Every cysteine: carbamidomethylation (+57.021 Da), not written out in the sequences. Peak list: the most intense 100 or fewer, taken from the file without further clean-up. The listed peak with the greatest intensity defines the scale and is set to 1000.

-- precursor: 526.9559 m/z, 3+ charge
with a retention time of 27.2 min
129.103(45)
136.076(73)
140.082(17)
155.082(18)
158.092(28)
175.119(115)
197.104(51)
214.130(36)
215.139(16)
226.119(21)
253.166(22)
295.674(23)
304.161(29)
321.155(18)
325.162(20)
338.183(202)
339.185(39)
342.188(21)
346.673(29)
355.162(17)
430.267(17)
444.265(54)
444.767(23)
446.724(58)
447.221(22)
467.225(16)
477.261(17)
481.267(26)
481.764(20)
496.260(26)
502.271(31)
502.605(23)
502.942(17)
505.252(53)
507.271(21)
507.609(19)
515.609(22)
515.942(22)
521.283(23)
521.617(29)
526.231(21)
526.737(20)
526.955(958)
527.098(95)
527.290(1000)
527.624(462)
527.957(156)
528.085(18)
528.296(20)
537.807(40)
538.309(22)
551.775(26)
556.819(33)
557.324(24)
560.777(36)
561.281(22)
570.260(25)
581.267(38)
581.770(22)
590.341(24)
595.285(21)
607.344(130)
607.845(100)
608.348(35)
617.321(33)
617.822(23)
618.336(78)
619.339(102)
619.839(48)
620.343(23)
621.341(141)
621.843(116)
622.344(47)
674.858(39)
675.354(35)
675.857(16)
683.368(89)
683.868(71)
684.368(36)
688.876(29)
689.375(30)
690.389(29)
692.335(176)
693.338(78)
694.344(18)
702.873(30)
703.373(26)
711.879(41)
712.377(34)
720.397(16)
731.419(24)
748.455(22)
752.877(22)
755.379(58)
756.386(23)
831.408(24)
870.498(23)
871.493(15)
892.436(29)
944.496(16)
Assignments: {"175.119": "y1+", "338.183": "y2+", "467.225": "y3+", "595.285": "y4+", "692.335": "y5+", "346.673": "y5++", "481.267": "y7++", "537.807": "y8++", "619.339": "y9++", "683.368": "y10++", "214.130": "b2+", "342.188": "b3+", "505.252": "b4+", "618.336": "b5+", "731.419": "b6+", "444.265": "b7++", "556.819": "b9++", "621.341": "b10++", "702.873": "b11++", "158.092": "y1-NH3+", "321.155": "y2-NH3+", "831.408": "y6-NH3+", "944.496": "y7-NH3+", "674.858": "y10-NH3++", "197.104": "b2-NH3+", "325.162": "b3-NH3+", "870.498": "b7-NH3+", "590.341": "a5+", "521.283": "p-NH3+++", "526.955": "p+++", "226.119": "int PQ", "355.162": "int PQE", "136.076": "immonium Y", "339.185": "y2+ 13C", "444.767": "b7++ 13C", "481.764": "y7++ 13C", "521.617": "p-NH3+++ 13C", "527.290": "p+++ 13C", "527.624": "p+++ 13C2", "527.957": "p+++ 13C3", "538.309": "y8++ 13C", "557.324": "b9++ 13C", "619.839": "y9++ 13C", "620.343": "y9++ 13C2", "621.843": "b10++ 13C", "622.344": "b10++ 13C2", "675.354": "y10-NH3++ 13C", "675.857": "y10-NH3++ 13C2", "683.868": "y10++ 13C", "684.368": "y10++ 13C2", "693.338": "y5+ 13C", "694.344": "y5+ 13C2", "703.373": "b11++ 13C"}
Assignment: GRQYLLRPQEYR
Probability correct: 0.99
Alternatives: none found
Modified residues: none | Formula: C70H111N23O19 | Monoisotopic mass: 1577.8427 Da | Intensity explained: 77% | Bond coverage: 10 of 11 | From protein: Gamma-crystallin C (CRYGC, P07315) | Residues: 141-152 | Residues whose order the peaks leave open: G1-R2

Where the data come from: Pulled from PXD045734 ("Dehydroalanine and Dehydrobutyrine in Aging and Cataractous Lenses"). Material from Homo sapiens was analysed. Sample conditions: material: lens fiber cells; extract: urea-insoluble fraction. Cleavage enzyme: trypsin. Fragmentation by HCD; spectra measured on Q Exactive.